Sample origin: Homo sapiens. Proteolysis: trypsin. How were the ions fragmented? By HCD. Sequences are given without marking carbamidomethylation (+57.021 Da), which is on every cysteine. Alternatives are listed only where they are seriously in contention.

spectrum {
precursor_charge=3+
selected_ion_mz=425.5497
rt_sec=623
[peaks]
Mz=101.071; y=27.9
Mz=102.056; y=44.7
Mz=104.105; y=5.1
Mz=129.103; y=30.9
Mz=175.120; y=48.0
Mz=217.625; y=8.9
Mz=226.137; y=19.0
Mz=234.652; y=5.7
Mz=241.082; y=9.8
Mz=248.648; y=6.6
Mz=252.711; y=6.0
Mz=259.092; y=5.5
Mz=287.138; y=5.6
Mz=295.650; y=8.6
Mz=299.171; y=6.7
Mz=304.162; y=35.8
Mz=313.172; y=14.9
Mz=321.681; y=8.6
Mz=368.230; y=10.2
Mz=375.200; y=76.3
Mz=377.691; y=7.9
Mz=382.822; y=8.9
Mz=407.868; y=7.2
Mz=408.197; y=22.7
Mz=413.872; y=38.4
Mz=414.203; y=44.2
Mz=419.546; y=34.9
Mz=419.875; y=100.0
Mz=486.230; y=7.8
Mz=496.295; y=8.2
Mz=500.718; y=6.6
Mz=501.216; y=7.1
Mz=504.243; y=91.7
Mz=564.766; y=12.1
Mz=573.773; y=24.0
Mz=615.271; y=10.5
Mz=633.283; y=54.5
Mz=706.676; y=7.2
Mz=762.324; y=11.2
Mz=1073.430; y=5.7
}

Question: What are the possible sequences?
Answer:
#1 KKQQEEEAER: 99%

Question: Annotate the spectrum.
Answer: immonium Q at 101.07; immonium E at 102.06; b2^2+ at 129.10; y1 at 175.12; int(EE-H2O) at 241.08; b4-NH3^2+ at 248.65; int(EE) at 259.09; y2-NH3 at 287.14; y2 at 304.16; b5-NH3^2+ at 313.17; b5^2+ at 321.68; b3-NH3 at 368.23; y3 at 375.20; b6-NH3^2+ at 377.69; precursor-H2O^3+ at 419.55; precursor-NH3^3+ at 419.88; y4-H2O at 486.23; b4-NH3 at 496.30; y8-H2O^2+ at 500.72; y8-NH3^2+ at 501.22; y4 at 504.24; y9-H2O^2+ at 564.77; y9^2+ at 573.77; y5-H2O at 615.27; y5 at 633.28; y6 at 762.32